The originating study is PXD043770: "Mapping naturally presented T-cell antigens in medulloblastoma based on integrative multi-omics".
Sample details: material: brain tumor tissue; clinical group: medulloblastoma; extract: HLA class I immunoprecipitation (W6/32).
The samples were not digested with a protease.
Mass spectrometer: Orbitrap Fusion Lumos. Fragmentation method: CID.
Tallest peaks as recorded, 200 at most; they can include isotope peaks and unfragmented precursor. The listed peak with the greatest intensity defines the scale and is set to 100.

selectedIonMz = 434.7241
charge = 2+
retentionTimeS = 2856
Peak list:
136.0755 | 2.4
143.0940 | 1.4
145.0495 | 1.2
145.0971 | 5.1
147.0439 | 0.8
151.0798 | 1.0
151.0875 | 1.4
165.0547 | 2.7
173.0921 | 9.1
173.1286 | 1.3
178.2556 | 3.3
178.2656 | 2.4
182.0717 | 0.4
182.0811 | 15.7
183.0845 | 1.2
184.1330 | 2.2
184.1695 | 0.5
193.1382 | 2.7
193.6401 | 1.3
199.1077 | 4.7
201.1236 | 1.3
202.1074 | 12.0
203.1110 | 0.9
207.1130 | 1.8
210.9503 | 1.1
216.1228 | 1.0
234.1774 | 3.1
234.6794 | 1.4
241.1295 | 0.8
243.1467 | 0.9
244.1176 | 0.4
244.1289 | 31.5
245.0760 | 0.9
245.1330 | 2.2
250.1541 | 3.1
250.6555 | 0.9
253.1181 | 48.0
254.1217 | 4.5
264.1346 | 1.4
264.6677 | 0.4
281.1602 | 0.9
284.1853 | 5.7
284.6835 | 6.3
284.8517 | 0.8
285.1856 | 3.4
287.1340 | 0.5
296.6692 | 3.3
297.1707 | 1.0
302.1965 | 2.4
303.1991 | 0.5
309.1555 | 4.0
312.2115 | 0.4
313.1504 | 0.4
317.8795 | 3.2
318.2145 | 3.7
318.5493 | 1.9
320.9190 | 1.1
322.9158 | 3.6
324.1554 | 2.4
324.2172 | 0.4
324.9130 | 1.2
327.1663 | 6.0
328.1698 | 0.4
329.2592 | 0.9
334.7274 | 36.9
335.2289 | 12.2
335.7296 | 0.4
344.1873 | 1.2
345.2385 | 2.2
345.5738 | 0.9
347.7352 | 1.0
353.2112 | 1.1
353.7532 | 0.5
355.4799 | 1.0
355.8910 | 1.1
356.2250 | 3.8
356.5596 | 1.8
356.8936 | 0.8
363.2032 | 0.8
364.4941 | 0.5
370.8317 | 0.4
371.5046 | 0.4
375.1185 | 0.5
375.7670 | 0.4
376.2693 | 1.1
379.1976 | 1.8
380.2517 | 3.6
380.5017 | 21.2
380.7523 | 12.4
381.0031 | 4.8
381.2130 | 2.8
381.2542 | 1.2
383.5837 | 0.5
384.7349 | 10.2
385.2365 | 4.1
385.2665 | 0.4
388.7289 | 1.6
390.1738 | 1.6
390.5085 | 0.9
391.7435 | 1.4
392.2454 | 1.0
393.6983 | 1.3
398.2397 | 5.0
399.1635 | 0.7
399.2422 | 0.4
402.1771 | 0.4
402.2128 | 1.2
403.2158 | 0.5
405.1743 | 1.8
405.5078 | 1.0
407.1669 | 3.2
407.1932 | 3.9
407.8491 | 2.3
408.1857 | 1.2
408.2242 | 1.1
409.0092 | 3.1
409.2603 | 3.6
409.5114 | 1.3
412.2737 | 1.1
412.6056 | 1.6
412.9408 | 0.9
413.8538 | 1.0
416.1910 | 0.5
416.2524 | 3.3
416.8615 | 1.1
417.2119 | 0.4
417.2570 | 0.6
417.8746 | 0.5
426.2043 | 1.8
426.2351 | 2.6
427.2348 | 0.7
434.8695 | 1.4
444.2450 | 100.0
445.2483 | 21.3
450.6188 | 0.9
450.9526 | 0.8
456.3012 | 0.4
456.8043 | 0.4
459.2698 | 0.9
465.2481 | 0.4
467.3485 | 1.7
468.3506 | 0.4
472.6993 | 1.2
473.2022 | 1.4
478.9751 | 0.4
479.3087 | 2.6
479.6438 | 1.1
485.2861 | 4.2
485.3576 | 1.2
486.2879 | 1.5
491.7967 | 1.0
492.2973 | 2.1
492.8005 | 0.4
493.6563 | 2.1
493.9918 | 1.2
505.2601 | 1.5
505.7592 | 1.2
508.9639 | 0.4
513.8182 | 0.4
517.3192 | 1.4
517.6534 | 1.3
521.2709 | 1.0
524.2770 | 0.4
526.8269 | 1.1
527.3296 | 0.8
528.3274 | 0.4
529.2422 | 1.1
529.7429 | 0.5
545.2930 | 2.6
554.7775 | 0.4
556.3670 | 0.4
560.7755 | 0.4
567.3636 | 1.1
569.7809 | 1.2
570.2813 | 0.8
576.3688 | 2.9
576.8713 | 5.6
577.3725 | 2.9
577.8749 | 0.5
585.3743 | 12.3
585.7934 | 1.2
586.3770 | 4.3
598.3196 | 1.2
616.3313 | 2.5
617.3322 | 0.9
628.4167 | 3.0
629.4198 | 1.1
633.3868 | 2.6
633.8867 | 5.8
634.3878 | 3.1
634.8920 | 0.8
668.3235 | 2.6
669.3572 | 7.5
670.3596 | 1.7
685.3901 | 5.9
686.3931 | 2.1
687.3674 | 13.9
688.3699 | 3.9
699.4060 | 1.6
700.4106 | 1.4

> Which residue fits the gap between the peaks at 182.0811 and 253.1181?
The distance between the peaks is 71.0370, which fits the residue mass of alanine (A), 71.0371.

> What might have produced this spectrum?
SISGVTAAY [high]

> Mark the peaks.
imm. Y 136.0755, a2 173.1286, y1 182.0811, y1 13C 183.0845, b2 201.1236, int SGV 244.1289, int SGV 13C 245.1330, y2 253.1181, y2 13C 254.1217, y3 324.1554, b4-H2O 327.1663, b4-H2O 13C 328.1698, y4-H2O 407.1932, a5 416.2524, a5 13C 417.2570, b5-H2O 426.2351, b5-H2O 13C 427.2348, b5 444.2450, b5 13C 445.2483, y5 524.2770, b6 545.2930, b7-H2O 598.3196, b7 616.3313, b7 13C 617.3322, y7 668.3235, b8-H2O 669.3572, b8-H2O 13C 670.3596, b8 687.3674, b8 13C 688.3699

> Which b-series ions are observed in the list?
b2, b5, b6, b7 and b8.

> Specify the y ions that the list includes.
y1, y2, y3, y5 and y7.

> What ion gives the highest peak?
That's b5 at m/z 444.2450, in other words the first 5 residues (SISGV), charge 1+.

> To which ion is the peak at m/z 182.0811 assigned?
m/z 182.0811, ion y1, the last residue (Y), charge 1+.